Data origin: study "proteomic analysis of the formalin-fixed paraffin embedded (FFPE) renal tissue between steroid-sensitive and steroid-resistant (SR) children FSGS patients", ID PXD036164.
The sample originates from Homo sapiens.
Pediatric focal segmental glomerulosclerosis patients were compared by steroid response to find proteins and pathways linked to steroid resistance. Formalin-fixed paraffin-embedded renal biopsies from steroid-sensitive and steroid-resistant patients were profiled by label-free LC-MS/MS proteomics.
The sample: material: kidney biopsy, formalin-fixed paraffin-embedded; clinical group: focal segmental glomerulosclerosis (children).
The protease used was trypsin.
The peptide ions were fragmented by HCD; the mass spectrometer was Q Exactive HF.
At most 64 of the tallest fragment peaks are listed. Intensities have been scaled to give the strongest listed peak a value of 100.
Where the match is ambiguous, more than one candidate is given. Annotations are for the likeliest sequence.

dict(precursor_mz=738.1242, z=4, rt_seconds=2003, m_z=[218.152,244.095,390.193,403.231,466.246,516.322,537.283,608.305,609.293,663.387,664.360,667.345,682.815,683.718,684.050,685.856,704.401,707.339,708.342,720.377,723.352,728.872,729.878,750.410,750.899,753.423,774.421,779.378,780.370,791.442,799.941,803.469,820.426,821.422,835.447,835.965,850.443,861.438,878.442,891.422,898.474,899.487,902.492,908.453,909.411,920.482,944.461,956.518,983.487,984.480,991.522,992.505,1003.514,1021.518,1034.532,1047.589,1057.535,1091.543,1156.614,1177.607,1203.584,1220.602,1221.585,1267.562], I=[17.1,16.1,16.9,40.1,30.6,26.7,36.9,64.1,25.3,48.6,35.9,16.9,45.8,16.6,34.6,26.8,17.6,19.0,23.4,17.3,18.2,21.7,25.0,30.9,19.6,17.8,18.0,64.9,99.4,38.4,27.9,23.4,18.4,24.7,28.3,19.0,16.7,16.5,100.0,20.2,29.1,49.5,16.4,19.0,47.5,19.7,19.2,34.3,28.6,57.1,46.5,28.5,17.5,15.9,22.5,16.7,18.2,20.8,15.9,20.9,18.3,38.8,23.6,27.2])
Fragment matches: y7+ (780.37), y5+ (608.31), y18-NH3++ (984.48), b18++ (899.49), y8+ (909.41), b16-NH3++ (791.44), y4+ (537.28), b19++ (956.52), b15++ (750.41), y3+ (466.25), b17++ (835.45), b16++ (799.94), y23+++ (821.42), y6+ (723.35), internal GDA (244.10)
Assignment: LSGTEAHVLGLVNHAVAQNEEGDAAYQR (good)
Chemical formula: C125H197N39O44; Theoretical neutral mass: 2948.4377 Da; Precursor mass error: +10.2 ppm; Matched intensity: 32%; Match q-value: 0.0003; Protein match: Enoyl-CoA hydratase domain-containing protein 2, mitochondrial (ECHDC2, Q86YB7); Organism: Homo sapiens; Neutral mass: 2948.468 Da; Stretches of unproven order: L1-E5, A6-A15, Y26-R28
Likely interfering peptide: LGEHNIDVLEGNEQFINAAK (3+), giving y2+ (218.15), y4+ (403.23), y5+ (516.32), y6+ (663.39), b7+ (779.38), b8+ (878.44), y9+ (1034.53), y11+ (1220.60)